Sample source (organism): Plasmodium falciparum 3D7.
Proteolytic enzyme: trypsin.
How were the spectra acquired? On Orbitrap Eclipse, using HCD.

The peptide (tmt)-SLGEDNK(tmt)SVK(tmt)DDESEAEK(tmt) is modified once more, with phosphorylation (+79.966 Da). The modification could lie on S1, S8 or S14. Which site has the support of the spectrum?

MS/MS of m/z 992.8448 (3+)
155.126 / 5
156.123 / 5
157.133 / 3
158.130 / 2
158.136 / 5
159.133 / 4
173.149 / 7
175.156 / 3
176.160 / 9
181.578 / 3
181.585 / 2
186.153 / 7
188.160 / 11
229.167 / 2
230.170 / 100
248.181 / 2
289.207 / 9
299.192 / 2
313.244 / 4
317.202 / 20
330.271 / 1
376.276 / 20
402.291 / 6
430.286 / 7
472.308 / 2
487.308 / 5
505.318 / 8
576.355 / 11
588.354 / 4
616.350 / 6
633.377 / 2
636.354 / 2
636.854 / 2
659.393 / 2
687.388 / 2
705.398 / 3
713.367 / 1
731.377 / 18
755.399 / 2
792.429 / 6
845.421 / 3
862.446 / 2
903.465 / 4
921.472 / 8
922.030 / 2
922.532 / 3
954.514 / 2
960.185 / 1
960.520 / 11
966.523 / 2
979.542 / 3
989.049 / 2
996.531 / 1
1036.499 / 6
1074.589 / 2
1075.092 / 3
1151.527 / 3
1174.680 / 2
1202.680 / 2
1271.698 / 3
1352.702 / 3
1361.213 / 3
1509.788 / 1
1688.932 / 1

A modification at S8 accounts for y5 at 792.429, y6 at 921.472 and y7 at 1036.499, whereas one at S14 does not. The ion evidence from b1 at 317.202, b2 at 430.286 and b5 at 731.377 matches a modified S8 and not a modification on S1. With the modification at S8, the peptide reads (tmt)-SLGEDNK(tmt)S(ph)VK(tmt)DDESEAEK(tmt).

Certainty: 99%
Labelled peaks: [(230.170, "whole tag"), (289.207, "a1"), (317.202, "b1"), (376.276, "y1"), (402.291, "a2"), (430.286, "b2"), (472.308, "int. NK(tmt)"), (487.308, "b3"), (505.318, "y2"), (576.355, "y3"), (588.354, "a4"), (616.350, "b4"), (636.354, "b8-H3PO4 2+"), (636.854, "b8-H3PO4 2+ isotope"), (687.388, "y4-H2O"), (705.398, "y4"), (713.367, "b5-H2O"), (731.377, "b5"), (792.429, "y5"), (845.421, "b6"), (903.465, "y6-H2O"), (921.472, "y6"), (922.030, "b11-H3PO4 2+"), (922.532, "b11-H3PO4 2+ isotope"), (960.185, "precursor-H3PO4 3+"), (979.542, "b12-H3PO4 2+"), (1036.499, "y7"), (1074.589, "y13-H3PO4 2+"), (1075.092, "y13-H3PO4 2+ isotope"), (1151.527, "y8"), (1174.680, "a7"), (1202.680, "b7"), (1271.698, "b8-H3PO4")]